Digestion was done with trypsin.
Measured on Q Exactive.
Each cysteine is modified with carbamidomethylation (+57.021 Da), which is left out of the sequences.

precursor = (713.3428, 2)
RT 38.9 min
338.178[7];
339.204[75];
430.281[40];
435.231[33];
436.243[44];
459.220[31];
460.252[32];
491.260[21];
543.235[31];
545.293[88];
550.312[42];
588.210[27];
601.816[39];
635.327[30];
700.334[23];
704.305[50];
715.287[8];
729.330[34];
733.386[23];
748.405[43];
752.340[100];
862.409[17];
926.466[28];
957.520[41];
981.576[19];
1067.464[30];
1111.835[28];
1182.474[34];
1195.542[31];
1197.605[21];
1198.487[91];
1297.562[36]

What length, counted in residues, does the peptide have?
Number of residues: 11.

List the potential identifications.
KVMWEMGEPYR, 99%

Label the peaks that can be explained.
338.178 (y2), 435.231 (y3), 545.293 (b4), 752.340 (y6), 862.409 (b7), 1067.464 (y8), 1198.487 (y9), 1297.562 (y10)

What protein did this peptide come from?
Alanine aminotransferase (Q42685), residues 316 to 326; the same sequence is also encoded elsewhere (other genes: 1).

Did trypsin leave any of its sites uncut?
n = 1; after K1.

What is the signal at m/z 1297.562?
m/z: 1297.562 | Ion: y10 | Description: the last 10 residues (VMWEMGEPYR), charge 1+

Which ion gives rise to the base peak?
The peak at m/z 752.340 comes from y6, that is, the last 6 residues (MGEPYR), charge 1+.